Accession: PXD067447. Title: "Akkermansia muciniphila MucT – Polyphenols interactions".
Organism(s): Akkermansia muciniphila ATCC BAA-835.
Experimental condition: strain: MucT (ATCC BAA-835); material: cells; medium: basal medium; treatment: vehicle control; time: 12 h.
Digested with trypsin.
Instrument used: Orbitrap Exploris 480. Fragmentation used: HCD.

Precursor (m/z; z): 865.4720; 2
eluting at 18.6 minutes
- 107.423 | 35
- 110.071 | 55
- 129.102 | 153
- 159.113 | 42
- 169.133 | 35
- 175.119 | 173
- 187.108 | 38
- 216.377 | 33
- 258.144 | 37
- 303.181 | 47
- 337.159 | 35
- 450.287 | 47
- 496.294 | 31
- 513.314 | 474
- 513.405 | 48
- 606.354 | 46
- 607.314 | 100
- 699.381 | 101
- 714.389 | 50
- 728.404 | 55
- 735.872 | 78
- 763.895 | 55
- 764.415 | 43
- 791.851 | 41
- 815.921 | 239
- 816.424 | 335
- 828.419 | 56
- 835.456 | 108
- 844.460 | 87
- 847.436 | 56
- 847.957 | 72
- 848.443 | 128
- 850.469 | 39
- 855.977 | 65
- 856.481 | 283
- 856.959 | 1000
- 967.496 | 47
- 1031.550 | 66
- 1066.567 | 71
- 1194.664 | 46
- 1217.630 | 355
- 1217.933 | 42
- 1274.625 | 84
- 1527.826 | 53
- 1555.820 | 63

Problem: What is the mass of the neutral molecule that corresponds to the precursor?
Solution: Applying (m/z − 1.00728) × 2 yields 1728.929 Da.

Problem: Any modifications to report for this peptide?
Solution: None to report.

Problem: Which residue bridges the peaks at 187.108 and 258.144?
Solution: The interval measures 71.036 and matches alanine (A), residue mass 71.037.

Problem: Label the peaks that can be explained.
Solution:
ion	m/z
y1 +R	175.119
y3 +GA	303.181
y5 +PL	513.314
y7 +GE	699.381
y8 +E	828.419
y11(2+) +KVR	606.354
b2 +SV	187.108
b3 +A	258.144
b9	1031.550
b11 +GE	1217.630
b13(2+) +PL	714.389
b15 +GA	1555.820
y5-17	496.294
y9-17	967.496
y10-17	1066.567
y11-17	1194.664
y14-17(2+)	763.895
b7-18	728.404
a2	159.113
a15	1527.826
precursor-18(2+)	856.481
precursor-17(2+)	856.959

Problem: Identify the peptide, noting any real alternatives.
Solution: SVANFKVREGEPLGAR
How sure: 0.99
Alternative assignments: n/a

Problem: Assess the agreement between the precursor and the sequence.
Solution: Calc. m/z 865.4708, error +1.3 ppm.

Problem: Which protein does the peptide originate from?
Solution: Large ribosomal subunit protein uL5 (rplE, B2UQM3), residues 75 to 90.